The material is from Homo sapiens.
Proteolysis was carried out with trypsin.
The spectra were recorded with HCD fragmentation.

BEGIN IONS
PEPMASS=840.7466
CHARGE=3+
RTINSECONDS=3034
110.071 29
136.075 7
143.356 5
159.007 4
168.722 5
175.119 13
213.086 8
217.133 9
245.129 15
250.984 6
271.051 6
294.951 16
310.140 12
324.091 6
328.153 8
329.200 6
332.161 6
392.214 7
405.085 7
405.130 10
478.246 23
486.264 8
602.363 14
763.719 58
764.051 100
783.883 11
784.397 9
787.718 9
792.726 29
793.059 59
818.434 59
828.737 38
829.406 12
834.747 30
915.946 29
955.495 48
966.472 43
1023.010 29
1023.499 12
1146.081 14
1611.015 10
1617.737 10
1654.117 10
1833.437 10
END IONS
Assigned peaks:
  175.119 y1+ +R
  602.363 y5+
  818.434 y7+ +SE
  955.495 y8+ +H
  478.246 y8++
  915.946 y15++
  966.472 y16++ +T
  1023.010 y17++ +L
  763.719 y19+++ +PF
  792.726 y20+++ +S
  834.747 parent-H2O+++
  332.161 int(SPF)
  110.071 Imm-H
  136.075 Imm-Y
  764.051 y19+++ M+1
  793.059 y20+++ M+1
Peptide matches: {"[Carbamyl]-TSPFLTHQVFNSYHSETNIVR": "good"}
Mods: carbamylation on the N-terminus; Error: -0.5 ppm; Bonds covered: 9 of 20; Order taken from the database: P3-F4, H7-Y13, S15-E16, T17-V20